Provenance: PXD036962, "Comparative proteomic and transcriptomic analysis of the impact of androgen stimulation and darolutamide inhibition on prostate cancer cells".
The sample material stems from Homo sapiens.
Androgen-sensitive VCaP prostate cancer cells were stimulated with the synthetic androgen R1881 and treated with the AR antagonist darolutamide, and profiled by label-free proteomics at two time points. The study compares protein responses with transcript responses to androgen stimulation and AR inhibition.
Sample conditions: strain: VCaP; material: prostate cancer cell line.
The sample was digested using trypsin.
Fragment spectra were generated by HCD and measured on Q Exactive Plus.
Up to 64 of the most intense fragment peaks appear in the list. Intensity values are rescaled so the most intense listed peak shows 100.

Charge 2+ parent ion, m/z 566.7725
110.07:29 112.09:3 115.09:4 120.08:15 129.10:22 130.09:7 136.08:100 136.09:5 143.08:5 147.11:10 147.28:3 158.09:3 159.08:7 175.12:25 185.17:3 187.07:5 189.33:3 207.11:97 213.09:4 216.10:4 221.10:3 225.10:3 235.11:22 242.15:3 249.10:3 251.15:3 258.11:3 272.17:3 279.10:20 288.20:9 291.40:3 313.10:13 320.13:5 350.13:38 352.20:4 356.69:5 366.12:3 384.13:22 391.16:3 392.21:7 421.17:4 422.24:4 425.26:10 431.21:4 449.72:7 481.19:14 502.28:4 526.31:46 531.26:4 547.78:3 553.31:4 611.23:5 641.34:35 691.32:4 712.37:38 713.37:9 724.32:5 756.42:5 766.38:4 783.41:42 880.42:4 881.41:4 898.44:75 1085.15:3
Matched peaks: 175.12 -> y1+, 288.20 -> y2+, 425.26 -> y3+, 526.31 -> y4+, 641.34 -> y5+, 712.37 -> y6+, 356.69 -> y6++, 783.41 -> y7+, 392.21 -> y7++, 898.44 -> y8+, 449.72 -> y8++, 531.26 -> y9++, 235.11 -> b2+, 350.13 -> b3+, 421.17 -> b4+, 158.09 -> y1-NH3+, 766.38 -> y7-NH3+, 880.42 -> y8-H2O+, 881.41 -> y8-NH3+, 207.11 -> a2+, 115.09 -> internal-AA-CO, 143.08 -> internal-AA, 159.08 -> internal-DA-CO, 187.07 -> internal-DA, 251.15 -> internal-HL, 258.11 -> internal-DAA, 279.10 -> internal-YD, 110.07 -> Imm-H, 112.09 -> Imm-R-NH3, 136.08 -> Imm-Y
Peptide candidates:
1. AYDAADTHLR - 99%
Molecular formula: C48H73N15O17 | Theoretical neutral mass: 1131.5309 Da | Intensity explained: 76% | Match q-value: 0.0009 | Taxon: Homo sapiens | Measured neutral mass: 1131.530 Da | Termini: one end was not made by the enzyme